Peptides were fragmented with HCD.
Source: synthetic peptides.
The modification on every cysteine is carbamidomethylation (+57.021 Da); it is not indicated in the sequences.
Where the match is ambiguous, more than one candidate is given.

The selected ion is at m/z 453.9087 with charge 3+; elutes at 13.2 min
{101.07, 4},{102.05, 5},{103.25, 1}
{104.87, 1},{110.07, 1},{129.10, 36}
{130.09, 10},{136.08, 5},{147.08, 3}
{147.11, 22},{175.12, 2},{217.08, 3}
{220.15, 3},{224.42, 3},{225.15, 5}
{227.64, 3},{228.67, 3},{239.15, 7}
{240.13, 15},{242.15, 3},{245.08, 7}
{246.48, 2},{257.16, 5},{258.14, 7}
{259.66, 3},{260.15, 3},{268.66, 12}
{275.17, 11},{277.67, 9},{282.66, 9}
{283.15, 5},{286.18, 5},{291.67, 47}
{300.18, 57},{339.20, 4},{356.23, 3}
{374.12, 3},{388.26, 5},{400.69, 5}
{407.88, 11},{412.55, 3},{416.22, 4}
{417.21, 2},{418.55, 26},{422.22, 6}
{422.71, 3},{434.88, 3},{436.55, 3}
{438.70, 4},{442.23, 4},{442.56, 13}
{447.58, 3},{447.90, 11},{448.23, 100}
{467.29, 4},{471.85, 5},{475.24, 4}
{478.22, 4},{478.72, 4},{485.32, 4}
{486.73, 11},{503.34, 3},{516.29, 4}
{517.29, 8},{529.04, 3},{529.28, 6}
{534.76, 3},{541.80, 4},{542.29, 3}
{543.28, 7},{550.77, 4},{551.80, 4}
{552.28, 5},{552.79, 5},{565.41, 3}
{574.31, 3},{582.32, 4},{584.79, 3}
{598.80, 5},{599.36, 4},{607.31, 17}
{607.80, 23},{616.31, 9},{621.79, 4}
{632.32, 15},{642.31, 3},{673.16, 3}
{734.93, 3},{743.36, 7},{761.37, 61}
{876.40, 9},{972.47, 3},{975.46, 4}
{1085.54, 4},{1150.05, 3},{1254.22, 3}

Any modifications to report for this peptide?
Nope.

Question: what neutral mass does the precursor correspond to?
1358.704 Da; that is (m/z − 1.00728) times 3.

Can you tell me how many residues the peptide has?
Peptide length = 11 residues.

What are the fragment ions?
* 147.11 = y1
* 275.17 = y2
* 388.26 = y3
* 517.29 = y4
* 632.32 = y5
* 761.37 = y6
* 876.40 = y7
* 438.70 = y7(2+)
* 975.46 = y8
* 552.28 = y9(2+)
* 616.31 = y10(2+)
* 257.16 = b2
* 599.36 = b5
* 300.18 = b5(2+)
* 422.22 = b7(2+)
* 972.47 = b8
* 486.73 = b8(2+)
* 1085.54 = b9
* 543.28 = b9(2+)
* 607.31 = b10(2+)
* 129.10 = y1-H2O
* 130.09 = y1-NH3
* 258.14 = y2-NH3
* 743.36 = y6-H2O
* 607.80 = y10-NH3(2+)
* 239.15 = b2-H2O
* 240.13 = b2-NH3
* 467.29 = b4-NH3
* 582.32 = b5-NH3
* 291.67 = b5-NH3(2+)
* 478.22 = b8-NH3(2+)
* 534.76 = b9-NH3(2+)
* 598.80 = b10-NH3(2+)
* 447.90 = p-H2O(3+)
* 448.23 = p-NH3(3+)
* 217.08 = int. DE-CO
* 242.15 = int. IQ
* 245.08 = int. DE
* 374.12 = int. EDE
* 101.07 = imm. Q
* 102.05 = imm. E
* 478.72 = b8-NH3(2+) isotope

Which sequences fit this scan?
1) KQKVDEDEIQK [0.99]

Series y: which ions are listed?
y1, y2, y3, y4, y5, y6, y7, y8, y9 and y10.

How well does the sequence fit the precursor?
Taking 453.9087 as the calculated m/z, the error equals +0.1 ppm.

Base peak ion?
The peak at m/z 448.23 is the ion p-NH3(3+), which here means the whole peptide after loss of ammonia.

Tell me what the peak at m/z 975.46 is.
m/z 975.46 corresponds to y8, i.e. the last 8 residues (VDEDEIQK), charge 1+.